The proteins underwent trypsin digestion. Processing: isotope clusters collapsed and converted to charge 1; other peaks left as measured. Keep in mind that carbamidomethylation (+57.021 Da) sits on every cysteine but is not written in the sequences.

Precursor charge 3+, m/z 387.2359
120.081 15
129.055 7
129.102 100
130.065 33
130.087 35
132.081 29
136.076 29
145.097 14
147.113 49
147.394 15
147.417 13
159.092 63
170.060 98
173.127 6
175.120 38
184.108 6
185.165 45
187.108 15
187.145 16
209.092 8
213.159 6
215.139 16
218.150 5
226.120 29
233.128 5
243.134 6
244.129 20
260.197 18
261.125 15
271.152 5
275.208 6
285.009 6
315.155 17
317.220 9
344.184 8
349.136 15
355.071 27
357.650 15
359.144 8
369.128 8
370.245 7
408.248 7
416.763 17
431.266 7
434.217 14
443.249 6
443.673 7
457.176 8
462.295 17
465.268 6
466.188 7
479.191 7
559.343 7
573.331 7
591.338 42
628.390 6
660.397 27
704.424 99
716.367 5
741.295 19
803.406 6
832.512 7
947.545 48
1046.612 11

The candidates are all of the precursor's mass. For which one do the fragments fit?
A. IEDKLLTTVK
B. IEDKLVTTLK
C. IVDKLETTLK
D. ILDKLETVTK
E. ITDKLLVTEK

It's C: IVDKLETTLK.

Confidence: 98%
Annotation:
y1-H2O 129.102
y1-NH3 130.087
y1 147.113
a2 185.165
b2 213.159
y2 260.197
int. LET 344.184
y7-NH3 2+ 408.248
y7 2+ 416.763
y4 462.295
y8-H2O 2+ 465.268
y5-H2O 573.331
y5 591.338
y6 704.424
y7 832.512
y8 947.545
y9 1046.612